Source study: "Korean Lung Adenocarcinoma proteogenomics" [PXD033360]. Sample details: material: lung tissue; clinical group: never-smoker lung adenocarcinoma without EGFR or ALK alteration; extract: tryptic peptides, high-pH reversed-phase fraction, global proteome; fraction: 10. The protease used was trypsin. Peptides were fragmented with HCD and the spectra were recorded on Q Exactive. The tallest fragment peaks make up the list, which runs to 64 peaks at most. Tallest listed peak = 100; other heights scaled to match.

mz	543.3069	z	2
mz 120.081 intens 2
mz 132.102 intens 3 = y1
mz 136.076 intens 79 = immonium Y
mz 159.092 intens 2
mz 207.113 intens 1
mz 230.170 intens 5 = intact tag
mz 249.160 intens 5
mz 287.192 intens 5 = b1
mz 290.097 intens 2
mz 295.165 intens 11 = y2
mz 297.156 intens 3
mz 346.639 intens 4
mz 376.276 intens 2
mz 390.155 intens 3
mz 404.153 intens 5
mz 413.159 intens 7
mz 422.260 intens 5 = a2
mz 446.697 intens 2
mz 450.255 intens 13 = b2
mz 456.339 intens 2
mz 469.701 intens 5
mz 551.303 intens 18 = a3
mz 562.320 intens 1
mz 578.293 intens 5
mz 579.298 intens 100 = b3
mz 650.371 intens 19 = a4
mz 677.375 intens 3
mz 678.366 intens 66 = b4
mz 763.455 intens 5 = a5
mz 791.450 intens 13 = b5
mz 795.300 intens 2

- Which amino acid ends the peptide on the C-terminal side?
  Leucine or isoleucine, i.e. L/I.

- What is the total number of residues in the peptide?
  Number of residues: 7.

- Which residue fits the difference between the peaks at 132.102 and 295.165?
  The step is 163.063; tyrosine (Y) has residue mass 163.063 and matches it.

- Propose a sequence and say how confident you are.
  [TMT6plex]-GYEVIYL
Confidence: high, 99%
Other contenders: nothing close

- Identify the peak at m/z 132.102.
  m/z 132.102 represents y1, namely the last residue (L), charge 1+.